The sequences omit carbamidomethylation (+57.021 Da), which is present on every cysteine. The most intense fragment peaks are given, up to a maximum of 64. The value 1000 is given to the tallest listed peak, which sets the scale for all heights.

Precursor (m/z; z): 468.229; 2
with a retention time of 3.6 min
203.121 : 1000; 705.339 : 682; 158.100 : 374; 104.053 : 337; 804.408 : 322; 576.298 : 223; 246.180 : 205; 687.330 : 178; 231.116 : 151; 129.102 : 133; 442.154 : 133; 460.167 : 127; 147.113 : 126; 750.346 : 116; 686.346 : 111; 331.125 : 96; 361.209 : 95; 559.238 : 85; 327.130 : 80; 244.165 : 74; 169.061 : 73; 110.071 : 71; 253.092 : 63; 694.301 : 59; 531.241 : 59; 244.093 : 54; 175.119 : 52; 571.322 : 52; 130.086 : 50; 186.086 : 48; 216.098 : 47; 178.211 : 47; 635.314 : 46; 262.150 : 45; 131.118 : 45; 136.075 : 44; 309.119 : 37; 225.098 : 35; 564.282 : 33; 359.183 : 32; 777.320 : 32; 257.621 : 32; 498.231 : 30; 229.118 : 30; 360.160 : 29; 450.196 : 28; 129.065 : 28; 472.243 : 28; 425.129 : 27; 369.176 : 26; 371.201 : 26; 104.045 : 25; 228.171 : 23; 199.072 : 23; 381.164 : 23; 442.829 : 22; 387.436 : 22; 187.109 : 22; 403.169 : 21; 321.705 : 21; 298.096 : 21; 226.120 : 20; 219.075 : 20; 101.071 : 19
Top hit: MVESQDVK
How sure: 99%
Mods: none; Chemical formula: C38H66N10O15S; Theoretical neutral mass: 934.4430 Da; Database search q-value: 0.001; Stretches of unproven order: S4-Q5
Peak identities:
y1 +K	147.113
y2 +V	246.180
y3 +D	361.209
y5 +SQ	576.298
y6 +E	705.339
y7 +V	804.408
b2 +MV	231.116
b3 +E	360.160
y1-H2O	129.102
y1-NH3	130.086
y2-H2O	228.171
y4-NH3	472.243
y6-H2O	687.330
a2	203.121
internal SQ	216.098
internal VE	229.118
internal QD	244.093
internal SQD	331.125
internal ESQD	460.167
immonium Q	101.071
immonium M	104.053

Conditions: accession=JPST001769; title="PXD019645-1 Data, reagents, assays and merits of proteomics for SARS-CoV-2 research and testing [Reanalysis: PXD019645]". Proteins were subjected to digestion with trypsin. The peptides were measured on Orbitrap Fusion Lumos.